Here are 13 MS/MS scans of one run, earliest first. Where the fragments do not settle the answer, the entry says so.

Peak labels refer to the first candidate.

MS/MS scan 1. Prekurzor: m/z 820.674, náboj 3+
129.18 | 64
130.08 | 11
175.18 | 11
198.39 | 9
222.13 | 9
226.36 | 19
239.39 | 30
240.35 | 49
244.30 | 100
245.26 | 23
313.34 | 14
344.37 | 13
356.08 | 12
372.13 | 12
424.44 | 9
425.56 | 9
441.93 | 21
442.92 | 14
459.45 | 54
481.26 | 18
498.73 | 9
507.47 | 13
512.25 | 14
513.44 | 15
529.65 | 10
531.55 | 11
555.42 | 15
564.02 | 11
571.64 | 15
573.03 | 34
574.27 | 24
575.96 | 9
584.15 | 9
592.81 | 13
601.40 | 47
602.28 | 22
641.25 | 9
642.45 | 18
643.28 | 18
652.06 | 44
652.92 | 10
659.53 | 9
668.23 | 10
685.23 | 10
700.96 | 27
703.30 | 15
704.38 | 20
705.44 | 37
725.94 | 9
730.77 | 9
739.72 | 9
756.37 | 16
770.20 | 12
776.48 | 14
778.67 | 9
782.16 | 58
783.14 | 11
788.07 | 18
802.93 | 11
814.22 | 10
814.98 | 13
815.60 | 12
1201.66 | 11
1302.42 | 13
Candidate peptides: none found

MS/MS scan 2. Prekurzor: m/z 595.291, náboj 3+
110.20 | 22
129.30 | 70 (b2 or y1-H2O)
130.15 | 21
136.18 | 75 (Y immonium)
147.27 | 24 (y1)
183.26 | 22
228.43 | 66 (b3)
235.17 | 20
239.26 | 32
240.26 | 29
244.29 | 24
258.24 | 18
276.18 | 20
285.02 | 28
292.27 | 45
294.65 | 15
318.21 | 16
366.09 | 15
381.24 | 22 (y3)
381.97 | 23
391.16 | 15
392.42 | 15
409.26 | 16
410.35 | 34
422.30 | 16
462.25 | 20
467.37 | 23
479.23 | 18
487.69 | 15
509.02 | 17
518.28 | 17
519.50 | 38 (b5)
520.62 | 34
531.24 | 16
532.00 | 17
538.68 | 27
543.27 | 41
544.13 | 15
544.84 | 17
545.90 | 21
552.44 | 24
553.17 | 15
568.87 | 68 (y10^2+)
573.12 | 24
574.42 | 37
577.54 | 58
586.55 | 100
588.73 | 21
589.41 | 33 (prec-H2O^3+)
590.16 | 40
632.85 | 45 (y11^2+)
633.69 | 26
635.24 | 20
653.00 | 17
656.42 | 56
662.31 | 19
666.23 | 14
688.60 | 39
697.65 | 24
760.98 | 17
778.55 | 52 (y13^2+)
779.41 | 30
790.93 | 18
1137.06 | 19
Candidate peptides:
1) GAVYQKPPESDTESFK at M+1, probability 0.99
Molecular formula: C79H119N19O28; Bond coverage: 5 of 15; Protein's organism: Mus musculus; Residues whose order the peaks leave open: G1-V3, Y4-Q5, P7-E13, S14-F15

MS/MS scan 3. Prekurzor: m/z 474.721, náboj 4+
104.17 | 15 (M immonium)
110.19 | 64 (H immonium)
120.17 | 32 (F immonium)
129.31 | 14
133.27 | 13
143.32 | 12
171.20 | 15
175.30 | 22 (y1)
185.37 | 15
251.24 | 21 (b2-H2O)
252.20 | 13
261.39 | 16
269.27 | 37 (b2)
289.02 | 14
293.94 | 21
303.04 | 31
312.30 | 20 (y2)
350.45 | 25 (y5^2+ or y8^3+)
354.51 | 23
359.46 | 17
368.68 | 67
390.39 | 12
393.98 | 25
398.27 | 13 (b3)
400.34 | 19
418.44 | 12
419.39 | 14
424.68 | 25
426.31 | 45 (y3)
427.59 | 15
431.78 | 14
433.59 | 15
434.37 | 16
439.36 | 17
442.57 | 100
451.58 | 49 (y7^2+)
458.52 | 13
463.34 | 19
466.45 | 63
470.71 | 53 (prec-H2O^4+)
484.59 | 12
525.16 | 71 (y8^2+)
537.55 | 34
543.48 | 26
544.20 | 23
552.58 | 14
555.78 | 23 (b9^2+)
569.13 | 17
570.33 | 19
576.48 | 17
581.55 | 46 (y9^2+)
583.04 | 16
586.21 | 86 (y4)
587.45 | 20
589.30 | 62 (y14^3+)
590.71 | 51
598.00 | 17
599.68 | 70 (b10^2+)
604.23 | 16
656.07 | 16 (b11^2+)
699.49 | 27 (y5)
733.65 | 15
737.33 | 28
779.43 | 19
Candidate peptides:
1) MHESLHLFN[Deamidated]SIC[Carbamidomethyl]NHR, probability 0.95
Molecular formula: C80H122N26O24S2; Bond coverage: 12 of 14; Residues whose order the peaks leave open: S4-H6

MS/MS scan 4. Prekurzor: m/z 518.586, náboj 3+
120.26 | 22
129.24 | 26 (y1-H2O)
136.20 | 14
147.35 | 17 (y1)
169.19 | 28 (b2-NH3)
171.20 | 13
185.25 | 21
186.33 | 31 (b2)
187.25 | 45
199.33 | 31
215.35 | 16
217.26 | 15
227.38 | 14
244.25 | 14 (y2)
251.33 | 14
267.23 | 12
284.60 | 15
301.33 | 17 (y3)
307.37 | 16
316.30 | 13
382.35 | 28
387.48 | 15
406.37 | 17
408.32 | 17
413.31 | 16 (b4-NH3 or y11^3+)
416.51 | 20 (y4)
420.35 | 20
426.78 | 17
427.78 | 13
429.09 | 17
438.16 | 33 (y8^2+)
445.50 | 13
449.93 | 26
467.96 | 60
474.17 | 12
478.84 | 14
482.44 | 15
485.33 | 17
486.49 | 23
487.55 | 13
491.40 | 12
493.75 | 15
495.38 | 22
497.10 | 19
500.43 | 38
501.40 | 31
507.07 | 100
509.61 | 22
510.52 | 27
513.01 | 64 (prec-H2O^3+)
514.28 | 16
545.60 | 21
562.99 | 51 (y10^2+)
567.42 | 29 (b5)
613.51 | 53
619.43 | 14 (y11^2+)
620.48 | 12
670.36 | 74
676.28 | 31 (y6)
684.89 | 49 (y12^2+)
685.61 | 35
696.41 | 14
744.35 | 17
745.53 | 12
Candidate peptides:
1) GQMLHIPTMEN[Deamidated]GPK, probability 0.98
Molecular formula: C66H108N18O21S2; Bond coverage: 10 of 13; Protein's organism: Mus musculus; Residues whose order the peaks leave open: G1-Q2, P7-T8, M9-E10

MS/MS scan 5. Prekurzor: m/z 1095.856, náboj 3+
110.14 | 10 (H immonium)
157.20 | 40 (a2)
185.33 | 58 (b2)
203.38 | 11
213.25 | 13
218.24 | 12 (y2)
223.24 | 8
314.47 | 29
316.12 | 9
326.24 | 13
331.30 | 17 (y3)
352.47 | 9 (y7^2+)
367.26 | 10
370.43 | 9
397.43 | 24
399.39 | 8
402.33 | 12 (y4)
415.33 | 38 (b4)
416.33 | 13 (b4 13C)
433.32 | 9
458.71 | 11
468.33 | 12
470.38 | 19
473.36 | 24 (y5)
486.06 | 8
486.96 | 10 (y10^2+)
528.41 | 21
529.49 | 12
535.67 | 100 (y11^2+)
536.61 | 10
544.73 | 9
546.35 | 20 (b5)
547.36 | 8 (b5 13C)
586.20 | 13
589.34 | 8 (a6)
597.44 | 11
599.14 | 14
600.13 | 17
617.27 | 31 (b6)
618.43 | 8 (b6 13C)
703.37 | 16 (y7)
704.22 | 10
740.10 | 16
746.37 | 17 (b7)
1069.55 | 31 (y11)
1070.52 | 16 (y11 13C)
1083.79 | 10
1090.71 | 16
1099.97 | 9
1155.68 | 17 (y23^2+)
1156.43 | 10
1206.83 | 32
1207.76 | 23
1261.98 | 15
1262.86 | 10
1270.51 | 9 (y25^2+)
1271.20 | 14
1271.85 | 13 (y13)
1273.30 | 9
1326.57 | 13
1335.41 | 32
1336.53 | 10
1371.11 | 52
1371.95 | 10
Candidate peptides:
1) ALETMAEQTTDVVHSPSTDTTPGPDTEAALAK at M+1, probability 0.80
2) ALETMAEQ[Deamidated]TTDVVHSPSTDTTPGPDTEAALAK, probability 0.05
The 1 Da shift has two readings: isotope or deamidation.
Protein's organism: Mus musculus

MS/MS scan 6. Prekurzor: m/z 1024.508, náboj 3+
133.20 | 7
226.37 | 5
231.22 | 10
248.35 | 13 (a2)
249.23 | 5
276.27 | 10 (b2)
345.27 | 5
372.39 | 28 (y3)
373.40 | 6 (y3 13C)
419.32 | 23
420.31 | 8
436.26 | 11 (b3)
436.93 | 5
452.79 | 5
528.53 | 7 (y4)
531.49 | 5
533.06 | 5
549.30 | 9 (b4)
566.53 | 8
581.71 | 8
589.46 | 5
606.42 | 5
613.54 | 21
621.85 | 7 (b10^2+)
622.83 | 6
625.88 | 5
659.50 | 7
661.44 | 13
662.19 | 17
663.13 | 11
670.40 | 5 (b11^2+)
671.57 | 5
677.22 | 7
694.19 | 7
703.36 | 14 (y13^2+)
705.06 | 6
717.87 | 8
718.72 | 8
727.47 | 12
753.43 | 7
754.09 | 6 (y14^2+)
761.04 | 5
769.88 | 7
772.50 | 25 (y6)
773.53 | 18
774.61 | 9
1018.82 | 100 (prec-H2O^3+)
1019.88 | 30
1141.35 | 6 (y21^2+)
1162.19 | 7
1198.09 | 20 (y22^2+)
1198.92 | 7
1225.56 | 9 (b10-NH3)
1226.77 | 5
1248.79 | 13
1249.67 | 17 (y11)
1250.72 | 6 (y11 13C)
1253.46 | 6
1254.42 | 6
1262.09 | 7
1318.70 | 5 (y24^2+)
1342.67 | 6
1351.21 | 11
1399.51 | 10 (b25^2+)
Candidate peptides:
1) QFC[Carbamidomethyl]LQNAQHDPLLTGVSSSTN[Deamidated]PFRPQK, probability 0.80
2) QFC[Carbamidomethyl]LQNAQ[Deamidated]HDPLLTGVSSSTNPFRPQK, probability 0.05
The doubt is over which residue is modified.

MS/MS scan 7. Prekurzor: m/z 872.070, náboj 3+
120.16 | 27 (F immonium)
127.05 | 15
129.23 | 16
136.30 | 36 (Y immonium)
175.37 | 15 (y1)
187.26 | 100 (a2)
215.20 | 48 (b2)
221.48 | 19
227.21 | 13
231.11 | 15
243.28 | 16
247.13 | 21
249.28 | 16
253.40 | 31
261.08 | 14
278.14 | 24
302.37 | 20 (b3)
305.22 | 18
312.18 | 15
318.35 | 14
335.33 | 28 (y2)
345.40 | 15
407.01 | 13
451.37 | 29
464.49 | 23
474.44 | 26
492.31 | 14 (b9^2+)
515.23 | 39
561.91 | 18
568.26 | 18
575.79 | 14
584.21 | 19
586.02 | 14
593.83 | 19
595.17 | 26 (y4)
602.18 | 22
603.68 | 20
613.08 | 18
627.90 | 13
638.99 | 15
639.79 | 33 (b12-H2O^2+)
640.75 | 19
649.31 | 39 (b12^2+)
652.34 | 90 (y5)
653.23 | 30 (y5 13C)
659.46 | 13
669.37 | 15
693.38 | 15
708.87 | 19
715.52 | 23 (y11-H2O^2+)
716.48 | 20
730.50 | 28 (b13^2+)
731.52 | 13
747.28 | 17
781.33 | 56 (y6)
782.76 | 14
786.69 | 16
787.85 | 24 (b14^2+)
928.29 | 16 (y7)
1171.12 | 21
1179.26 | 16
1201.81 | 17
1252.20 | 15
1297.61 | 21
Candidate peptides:
1) TISAK[Carbamyl]THNSALEYNIFEGMEC[Carbamidomethyl]R, probability 0.35

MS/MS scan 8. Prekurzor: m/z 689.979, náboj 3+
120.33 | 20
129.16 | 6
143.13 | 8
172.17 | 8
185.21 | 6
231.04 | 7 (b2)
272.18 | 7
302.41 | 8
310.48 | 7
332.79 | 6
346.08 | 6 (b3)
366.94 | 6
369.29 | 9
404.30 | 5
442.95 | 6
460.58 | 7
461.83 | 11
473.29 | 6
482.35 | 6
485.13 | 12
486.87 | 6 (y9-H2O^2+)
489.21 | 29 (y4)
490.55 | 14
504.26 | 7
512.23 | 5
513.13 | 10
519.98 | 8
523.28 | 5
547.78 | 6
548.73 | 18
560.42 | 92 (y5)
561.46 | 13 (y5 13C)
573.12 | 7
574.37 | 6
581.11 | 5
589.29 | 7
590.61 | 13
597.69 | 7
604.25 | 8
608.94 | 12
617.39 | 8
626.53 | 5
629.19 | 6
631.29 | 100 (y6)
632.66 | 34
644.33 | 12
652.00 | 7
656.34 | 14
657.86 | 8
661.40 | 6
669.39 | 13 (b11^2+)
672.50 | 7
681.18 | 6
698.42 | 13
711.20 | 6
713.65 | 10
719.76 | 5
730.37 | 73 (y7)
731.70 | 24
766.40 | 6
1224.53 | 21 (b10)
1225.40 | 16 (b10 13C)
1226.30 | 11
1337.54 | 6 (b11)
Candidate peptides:
1) DDDSNFHMDFIVAASNLR at M+1, probability 0.85
Molecular formula: C88H131N25O31S; Bond coverage: 7 of 17; Residues whose order the peaks leave open: S4-F10, S15-R18

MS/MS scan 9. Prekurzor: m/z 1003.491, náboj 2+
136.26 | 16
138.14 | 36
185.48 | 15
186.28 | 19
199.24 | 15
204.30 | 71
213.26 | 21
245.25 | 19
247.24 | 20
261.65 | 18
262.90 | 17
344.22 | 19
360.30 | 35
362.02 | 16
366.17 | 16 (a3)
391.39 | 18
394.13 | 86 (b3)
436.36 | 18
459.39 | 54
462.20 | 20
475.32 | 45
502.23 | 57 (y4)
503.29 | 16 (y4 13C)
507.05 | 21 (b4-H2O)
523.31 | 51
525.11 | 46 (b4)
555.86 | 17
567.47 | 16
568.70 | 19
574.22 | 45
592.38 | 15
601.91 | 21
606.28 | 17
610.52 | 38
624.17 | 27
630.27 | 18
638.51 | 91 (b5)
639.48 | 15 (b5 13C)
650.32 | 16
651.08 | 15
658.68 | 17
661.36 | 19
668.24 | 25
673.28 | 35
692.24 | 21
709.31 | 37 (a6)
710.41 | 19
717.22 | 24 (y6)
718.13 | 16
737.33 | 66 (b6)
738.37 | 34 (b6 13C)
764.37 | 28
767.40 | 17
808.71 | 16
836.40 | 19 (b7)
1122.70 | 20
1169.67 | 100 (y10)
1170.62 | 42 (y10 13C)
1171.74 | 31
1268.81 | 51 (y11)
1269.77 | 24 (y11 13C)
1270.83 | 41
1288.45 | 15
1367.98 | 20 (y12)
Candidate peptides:
1) YDDMLVVPIIENTPEEK at M+1, probability 0.65
2) YDDMLVVPIIEN[Deamidated]TPEEK, probability 0.10
The 1 Da shift has two readings: isotope or deamidation.

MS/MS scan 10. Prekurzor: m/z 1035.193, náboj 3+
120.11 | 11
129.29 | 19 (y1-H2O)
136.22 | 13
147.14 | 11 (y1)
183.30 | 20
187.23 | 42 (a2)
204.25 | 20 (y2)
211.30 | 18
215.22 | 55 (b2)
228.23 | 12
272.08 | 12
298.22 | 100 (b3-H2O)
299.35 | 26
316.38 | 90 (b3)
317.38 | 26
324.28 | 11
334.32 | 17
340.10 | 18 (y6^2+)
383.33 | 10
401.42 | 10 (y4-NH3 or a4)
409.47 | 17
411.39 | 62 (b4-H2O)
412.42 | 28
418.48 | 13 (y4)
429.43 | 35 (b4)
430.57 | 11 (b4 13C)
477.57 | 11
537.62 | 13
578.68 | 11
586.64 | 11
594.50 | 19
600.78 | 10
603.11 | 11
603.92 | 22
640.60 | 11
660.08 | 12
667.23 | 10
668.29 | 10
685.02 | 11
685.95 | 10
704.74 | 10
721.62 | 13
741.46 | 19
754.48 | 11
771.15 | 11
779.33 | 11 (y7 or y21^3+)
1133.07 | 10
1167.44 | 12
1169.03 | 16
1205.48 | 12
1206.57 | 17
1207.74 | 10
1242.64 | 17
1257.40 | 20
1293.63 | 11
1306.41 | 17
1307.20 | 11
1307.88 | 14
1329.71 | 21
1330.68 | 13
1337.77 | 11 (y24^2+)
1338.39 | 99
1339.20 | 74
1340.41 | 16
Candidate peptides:
1) DVTLPLEAERPLVTDM[Oxidation]TPSLETEMTLGK at M+1, probability 0.75

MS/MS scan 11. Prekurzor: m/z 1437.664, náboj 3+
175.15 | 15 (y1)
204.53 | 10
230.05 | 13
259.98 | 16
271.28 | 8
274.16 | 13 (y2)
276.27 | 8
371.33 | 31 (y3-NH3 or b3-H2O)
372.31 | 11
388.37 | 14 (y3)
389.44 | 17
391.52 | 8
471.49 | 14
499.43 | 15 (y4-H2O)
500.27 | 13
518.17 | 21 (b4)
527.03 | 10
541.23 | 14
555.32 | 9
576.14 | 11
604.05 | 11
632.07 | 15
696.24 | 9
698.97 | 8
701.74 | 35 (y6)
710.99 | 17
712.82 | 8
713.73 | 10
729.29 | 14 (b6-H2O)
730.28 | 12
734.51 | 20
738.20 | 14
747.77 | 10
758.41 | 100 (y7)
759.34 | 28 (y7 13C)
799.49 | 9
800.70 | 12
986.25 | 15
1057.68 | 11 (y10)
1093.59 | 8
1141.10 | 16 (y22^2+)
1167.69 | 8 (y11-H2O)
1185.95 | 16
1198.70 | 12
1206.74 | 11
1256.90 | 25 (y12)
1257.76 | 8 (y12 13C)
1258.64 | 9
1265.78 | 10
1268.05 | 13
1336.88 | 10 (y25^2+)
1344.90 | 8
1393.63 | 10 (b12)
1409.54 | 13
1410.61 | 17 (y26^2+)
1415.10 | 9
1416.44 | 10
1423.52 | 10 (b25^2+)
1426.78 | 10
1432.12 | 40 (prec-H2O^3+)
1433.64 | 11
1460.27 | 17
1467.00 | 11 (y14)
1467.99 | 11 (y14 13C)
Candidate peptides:
1) EMQENDASM[Oxidation]QNVVFDYLHATAFQ[Deamidated]GTPLAQAVEGPSENVR, probability 0.35
2) EMQENDASM[Oxidation]QNVVFDYLHATAFQGTPLAQAVEGPSENVR at M+1, probability 0.20
3) EMQENDASM[Oxidation]QNVVFDYLHATAFQGTPLAQ[Deamidated]AVEGPSENVR, probability 0.10

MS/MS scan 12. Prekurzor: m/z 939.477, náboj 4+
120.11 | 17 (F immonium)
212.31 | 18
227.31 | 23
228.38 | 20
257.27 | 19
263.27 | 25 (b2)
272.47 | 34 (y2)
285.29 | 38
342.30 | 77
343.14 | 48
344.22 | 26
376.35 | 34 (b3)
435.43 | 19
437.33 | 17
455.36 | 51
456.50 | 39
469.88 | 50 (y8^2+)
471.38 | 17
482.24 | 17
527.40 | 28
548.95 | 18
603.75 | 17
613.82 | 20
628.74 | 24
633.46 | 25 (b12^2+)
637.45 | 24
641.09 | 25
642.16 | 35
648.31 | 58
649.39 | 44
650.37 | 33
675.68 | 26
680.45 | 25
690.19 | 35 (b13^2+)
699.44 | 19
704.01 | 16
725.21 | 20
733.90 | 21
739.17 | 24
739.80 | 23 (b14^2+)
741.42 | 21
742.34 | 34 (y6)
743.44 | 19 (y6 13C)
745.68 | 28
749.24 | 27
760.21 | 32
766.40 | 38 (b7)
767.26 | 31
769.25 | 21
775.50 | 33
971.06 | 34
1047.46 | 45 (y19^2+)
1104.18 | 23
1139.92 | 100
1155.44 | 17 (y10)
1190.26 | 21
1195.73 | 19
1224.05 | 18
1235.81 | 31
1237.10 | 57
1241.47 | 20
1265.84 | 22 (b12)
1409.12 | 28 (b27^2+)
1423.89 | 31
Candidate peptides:
1) DFLVGPHISLADLVAITELM[Oxidation]HPVGGGC[Carbamidomethyl]PVFEGHPR at M+1, probability 0.65
2) DFLVGPHISLADLVAITELMHP[Oxidation]VGGGC[Carbamidomethyl]PVFEGHPR at M+1, probability 0.05
The doubt is over which residue is modified.

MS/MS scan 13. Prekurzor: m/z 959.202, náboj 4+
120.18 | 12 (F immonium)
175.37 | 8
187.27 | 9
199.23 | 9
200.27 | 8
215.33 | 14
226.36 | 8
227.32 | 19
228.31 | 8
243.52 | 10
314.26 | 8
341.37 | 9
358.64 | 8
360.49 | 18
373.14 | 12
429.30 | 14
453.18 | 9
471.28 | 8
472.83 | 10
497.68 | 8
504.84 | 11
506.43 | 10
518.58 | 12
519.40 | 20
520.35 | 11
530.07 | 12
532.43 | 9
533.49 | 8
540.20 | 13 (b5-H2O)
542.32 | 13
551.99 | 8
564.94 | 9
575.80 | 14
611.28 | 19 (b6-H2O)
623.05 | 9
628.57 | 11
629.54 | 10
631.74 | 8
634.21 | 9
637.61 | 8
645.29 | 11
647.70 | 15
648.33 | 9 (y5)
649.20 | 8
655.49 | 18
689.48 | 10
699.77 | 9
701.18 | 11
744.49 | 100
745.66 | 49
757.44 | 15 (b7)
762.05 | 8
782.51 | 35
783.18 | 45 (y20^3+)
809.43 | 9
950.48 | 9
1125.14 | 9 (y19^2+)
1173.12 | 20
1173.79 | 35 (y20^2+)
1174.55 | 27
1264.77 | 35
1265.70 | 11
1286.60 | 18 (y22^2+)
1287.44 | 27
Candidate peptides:
1) EIEDAAQFATADPEPPLEELGYHIYSSDPPFEVR[Deamidated], probability 0.35

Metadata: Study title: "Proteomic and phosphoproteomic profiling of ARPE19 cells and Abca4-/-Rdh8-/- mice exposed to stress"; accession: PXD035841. Species in the dataset: Homo sapiens and Mus musculus. Sample conditions: genotype: Abca4-/-Rdh8-/- double knockout; material: retina. Digestion enzyme: trypsin. Instrument: Orbitrap Fusion Lumos, HCD. The fragment scans are low resolution (about ±0.5 m/z).